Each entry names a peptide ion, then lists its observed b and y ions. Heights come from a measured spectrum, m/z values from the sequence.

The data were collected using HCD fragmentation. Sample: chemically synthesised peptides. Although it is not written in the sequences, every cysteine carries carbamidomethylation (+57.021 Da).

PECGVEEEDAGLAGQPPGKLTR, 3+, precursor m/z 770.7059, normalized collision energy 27
175.119: 3 <y1>
227.103: 20 <b2>
276.167: 2 <y2>
336.214: 3 <y6++>
384.740: 56 <y7++>
387.133: 11 <b3>
389.251: 2 <y3>
444.155: 5 <b4>
448.769: 2 <y8++>
477.280: 8 <y9++>
512.799: 8 <y10++>
543.223: 14 <b5>
569.341: 2 <y11++>
574.367: 2 <y5>
597.851: 4 <y12++>
633.370: 7 <y13++>
671.420: 14 <y6>
672.266: 8 <b6>
690.883: 3 <y14++>
755.405: 5 <y15++>
768.473: 100 <y7>
801.308: 5 <b7>
819.926: 7 <y16++>
884.447: 16 <y17++>
896.531: 5 <y8>
930.351: 4 <b8>
933.981: 4 <y18++>
953.553: 22 <y9>
962.492: 12 <y19++>
1024.590: 16 <y10>
1042.507: 20 <y20++>
1045.378: 9 <b9>
1107.029: 4 <y21++>
1116.415: 4 <b10>
1173.436: 25 <b11>
1194.695: 3 <y12>
1286.521: 5 <b12>
1357.558: 2 <b13>
1414.579: 2 <b14>
1542.638: 3 <b15>

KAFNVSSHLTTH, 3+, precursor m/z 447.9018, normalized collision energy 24
156.077: 48 <y1>
200.139: 7 <b2>
257.124: 9 <y2>
304.661: 20 <y5++>
348.177: 9 <y6++>
358.172: 21 <y3>
391.693: 9 <y7++>
436.225: 52 <b8++>
441.227: 12 <y8++>
461.251: 7 <b4>
471.256: 28 <y4>
492.767: 11 <b9++>
498.249: 20 <y9++>
543.291: 10 <b10++>
560.319: 9 <b5>
571.783: 63 <y10++>
593.814: 10 <b11++>
607.302: 100 <y11++>
608.315: 23 <y5>
647.351: 3 <b6>
695.347: 17 <y6>
734.383: 9 <b7>
782.379: 22 <y7>
871.442: 3 <b8>
881.448: 6 <y8>
995.490: 5 <y9>

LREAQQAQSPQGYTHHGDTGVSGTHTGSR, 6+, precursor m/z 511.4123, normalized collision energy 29
235.640: 5 <b4++>
279.143: 14 <y5++>
299.669: 29 <b5++>
319.172: 10 <y3>
358.178: 9 <y7++>
363.698: 23 <b6++>
399.217: 19 <b7++>
401.694: 37 <y8++>
420.220: 14 <y4>
456.880: 17 <y14+++>
470.272: 34 <b4>
479.739: 5 <y10++>
502.566: 7 <y15+++>
506.762: 19 <b9++>
530.263: 16 <y11++>
536.249: 58 <y16+++>
557.279: 23 <y5>
590.603: 11 <y17+++>
598.331: 50 <b5>
609.610: 100 <y18+++>
616.287: 31 <y13++>
652.297: 25 <y19+++>
684.647: 81 <y20+++>
684.816: 19 <y14++>
713.658: 60 <y21+++>
715.348: 15 <y7>
726.389: 17 <b6>
797.426: 10 <b7>
802.380: 17 <y8>
913.912: 7 <y18++>

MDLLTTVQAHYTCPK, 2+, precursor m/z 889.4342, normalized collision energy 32
147.113: 14 <y1>
244.166: 46 <y2>
247.075: 76 <b2>
360.159: 83 <b3>
505.244: 19 <y4>
668.307: 11 <y5>
805.366: 43 <y6>
876.403: 41 <y7>
1004.462: 51 <y8>
1103.530: 37 <y9>
1204.578: 38 <y10>
1305.626: 100 <y11>

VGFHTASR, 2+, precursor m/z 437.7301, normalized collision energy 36
157.097: 7 <b2>
175.119: 19 <y1>
262.151: 6 <y2>
286.151: 55 <y5++>
304.166: 1 <b3>
333.188: 25 <y3>
350.674: 7 <b7++>
359.685: 5 <y6++>
388.196: 11 <y7++>
434.236: 100 <y4>
441.224: 1 <b4>
542.272: 1 <b5>
571.295: 42 <y5>
700.341: 1 <b7>
718.363: 6 <y6>
775.385: 15 <y7>